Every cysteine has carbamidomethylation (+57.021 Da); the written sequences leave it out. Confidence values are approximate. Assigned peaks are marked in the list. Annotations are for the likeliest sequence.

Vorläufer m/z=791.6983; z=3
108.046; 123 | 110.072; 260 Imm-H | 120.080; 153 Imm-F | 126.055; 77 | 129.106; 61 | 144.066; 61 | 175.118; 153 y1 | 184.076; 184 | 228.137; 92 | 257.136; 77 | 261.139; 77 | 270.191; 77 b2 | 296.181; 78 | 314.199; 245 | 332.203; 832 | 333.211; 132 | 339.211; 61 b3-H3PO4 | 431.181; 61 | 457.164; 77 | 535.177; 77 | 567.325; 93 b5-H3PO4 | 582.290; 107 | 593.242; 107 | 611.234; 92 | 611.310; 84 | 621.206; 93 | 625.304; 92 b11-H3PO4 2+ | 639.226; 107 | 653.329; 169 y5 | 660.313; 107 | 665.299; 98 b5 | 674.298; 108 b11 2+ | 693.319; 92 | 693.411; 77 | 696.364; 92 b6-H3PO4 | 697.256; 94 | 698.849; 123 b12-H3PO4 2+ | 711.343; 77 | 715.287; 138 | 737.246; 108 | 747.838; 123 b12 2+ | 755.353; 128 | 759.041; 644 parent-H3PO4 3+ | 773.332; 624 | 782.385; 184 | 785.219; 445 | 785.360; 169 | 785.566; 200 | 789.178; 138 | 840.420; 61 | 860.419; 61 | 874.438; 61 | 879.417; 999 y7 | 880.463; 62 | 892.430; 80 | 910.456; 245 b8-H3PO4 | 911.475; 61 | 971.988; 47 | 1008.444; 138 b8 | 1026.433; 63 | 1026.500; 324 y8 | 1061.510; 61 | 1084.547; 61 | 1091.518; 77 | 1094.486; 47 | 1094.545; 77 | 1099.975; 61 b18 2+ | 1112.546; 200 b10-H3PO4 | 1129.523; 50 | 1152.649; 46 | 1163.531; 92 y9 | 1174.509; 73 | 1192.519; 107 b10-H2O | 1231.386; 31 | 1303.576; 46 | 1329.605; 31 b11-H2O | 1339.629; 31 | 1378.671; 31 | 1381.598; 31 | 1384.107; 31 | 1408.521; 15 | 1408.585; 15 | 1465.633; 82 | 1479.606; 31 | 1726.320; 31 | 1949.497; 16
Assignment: RLS(ph)LDEVDTTHFPESYLDR
ID confidence: high, 99%
Modifications: phosphorylation on S3 | Formula: C100H154N27O38P | Calculated mass: 2372.0686 Da | Error: +1.9 ppm | Share of listed intensity explained: 40% | Bond coverage: 8 of 18 | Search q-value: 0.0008 | Observed mass: 2372.073 Da

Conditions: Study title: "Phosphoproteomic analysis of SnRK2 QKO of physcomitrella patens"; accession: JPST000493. Sample conditions: organism: Physcomitrella patens. Proteins were digested with trypsin. These spectra were measured on TripleTOF 5600.